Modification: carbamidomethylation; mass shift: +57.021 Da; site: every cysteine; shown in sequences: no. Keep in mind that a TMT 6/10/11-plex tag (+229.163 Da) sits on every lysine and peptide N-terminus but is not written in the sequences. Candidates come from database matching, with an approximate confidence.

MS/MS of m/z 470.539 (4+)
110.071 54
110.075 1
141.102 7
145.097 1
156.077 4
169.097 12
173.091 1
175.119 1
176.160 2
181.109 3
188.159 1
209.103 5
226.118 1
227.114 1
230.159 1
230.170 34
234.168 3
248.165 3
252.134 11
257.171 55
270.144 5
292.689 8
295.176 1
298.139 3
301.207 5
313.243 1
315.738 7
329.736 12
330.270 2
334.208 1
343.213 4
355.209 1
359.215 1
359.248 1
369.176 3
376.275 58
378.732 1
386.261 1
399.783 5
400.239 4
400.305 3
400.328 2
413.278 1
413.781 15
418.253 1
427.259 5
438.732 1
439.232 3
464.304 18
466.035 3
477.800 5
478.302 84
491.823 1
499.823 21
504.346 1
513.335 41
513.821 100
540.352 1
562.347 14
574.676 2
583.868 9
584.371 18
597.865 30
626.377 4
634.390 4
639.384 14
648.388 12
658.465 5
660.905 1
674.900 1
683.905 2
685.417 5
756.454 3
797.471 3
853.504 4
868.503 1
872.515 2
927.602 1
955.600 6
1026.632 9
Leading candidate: AKPAEAPATAHK (prob. 99%)
PTMs: only the fixed ones; Formula: C76[13C]12H146N19[15N]3O22; Theoretical neutral mass: 1878.1296 Da; Intensity explained: 84%; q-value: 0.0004; From protein: Dihydrolipoyllysine-residue succinyltransferase component of 2-oxoglutarate dehydrogenase complex, mitochondrial (Dlst, A0ABK0M337); Position in protein: 179-190; Protein's organism: Rattus norvegicus; Measured neutral mass: 1878.127 Da
Labelled peaks: 513.821 b_6²⁺ | 478.302 b_5²⁺ | 376.275 y_1 | 257.171 y_2²⁺ | 110.071 H immonium | 513.335 y_2 | 230.170 tag ion | 597.865 b_8²⁺ | 584.371 y_3 | 413.781 b_4²⁺ | 639.384 b_9-H2O²⁺ | 562.347 b_7²⁺ | 329.736 b_2²⁺ | 169.097 int PA | 648.388 b_9²⁺ | 252.134 int PAT-H2O | 1026.632 b_6 | 292.689 y_3²⁺ | 141.102 int PA-CO | 955.600 b_5 | 685.417 y_4 | 427.259 y_6²⁺ | 301.207 b_1 | 658.465 b_2 | 209.103 int AH | 270.144 int PAT | 343.213 y_4²⁺ | 853.504 y_6 | 298.139 int PAE | 369.176 int PAEA | 466.035 precursor-H2O⁴⁺ | 756.454 y_5 | 181.109 int AH-CO | 683.905 b_10²⁺ | 145.097 int AT-CO | 173.091 int AT | 334.208 y_4-H2O²⁺ | 418.253 y_6-H2O²⁺ | 359.248 y_1-NH3 | 927.602 a_5 | 378.732 y_5²⁺ | 674.900 b_10-H2O²⁺

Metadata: The sample under study is from Rattus norvegicus. Cleavage enzyme: trypsin. Run on Q Exactive, fragmented with HCD.